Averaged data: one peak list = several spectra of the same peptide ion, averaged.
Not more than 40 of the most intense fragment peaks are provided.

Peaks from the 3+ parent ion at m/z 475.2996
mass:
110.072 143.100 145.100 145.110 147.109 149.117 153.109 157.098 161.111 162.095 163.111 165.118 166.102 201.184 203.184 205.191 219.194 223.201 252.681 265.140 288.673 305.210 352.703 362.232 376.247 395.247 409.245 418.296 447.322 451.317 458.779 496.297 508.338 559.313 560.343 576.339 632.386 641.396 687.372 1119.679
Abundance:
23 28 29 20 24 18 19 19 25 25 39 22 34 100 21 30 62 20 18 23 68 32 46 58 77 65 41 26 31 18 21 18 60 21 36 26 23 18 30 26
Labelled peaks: {"451.317": "y1 +K(itraq8)", "508.338": "y2 +G", "576.339": "b2 +(itraq8)-RD", "288.673": "b2(2+)", "352.703": "b3(2+) +Q", "409.245": "b4(2+) +L", "458.779": "b5(2+) +V", "559.313": "b2-NH3", "687.372": "b3-NH3", "305.210": "intact tag"}
Interpretation: (itraq8)-RDQLVGK(itraq8)
Match confidence: 99%
Monoisotopic mass: 1422.8768 Da | Matched intensity: 27% | From protein: UPF0337 protein YjbJ (yjbJ, P68206) | Residues: 36-42

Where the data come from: This sample is of Escherichia coli origin. Dissociation method: HCD.